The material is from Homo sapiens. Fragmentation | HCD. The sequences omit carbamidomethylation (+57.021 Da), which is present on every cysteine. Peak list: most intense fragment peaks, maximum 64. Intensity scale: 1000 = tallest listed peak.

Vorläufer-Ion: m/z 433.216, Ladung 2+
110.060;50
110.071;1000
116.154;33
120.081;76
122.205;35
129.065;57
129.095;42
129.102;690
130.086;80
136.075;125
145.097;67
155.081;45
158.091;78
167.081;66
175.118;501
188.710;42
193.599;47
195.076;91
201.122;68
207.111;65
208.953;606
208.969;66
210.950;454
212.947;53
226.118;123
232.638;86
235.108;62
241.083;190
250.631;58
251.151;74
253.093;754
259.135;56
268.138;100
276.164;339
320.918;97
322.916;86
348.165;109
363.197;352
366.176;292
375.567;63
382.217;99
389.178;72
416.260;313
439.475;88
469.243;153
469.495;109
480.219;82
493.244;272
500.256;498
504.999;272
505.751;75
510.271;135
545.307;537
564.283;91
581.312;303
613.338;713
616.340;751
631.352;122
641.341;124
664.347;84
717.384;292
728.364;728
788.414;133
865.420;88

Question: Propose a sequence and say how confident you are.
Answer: HDIHSTR, probability 0.99

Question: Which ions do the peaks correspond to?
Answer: 110.07 is Imm-H, 158.09 is y1-17, 175.12 is y1, 250.63 is y4^2, 251.15 is int IH, 253.09 is b2, 276.16 is y2, 348.17 is b3-18, 363.20 is y3, 366.18 is b3, 500.26 is y4, 613.34 is y5, 728.36 is y6, 865.42 is parent

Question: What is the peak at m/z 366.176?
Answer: The signal at m/z 366.176 is annotated b3: the first 3 residues (HDI), charge 1+.

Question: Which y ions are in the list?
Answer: y1, y2, y3, y4, y5 and y6.

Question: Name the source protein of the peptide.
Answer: Neuronal membrane glycoprotein M6-a (GPM6A, P51674), residues 263 to 269.

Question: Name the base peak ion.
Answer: m/z 110.071 is due to Imm-H, that is, the immonium ion of histidine.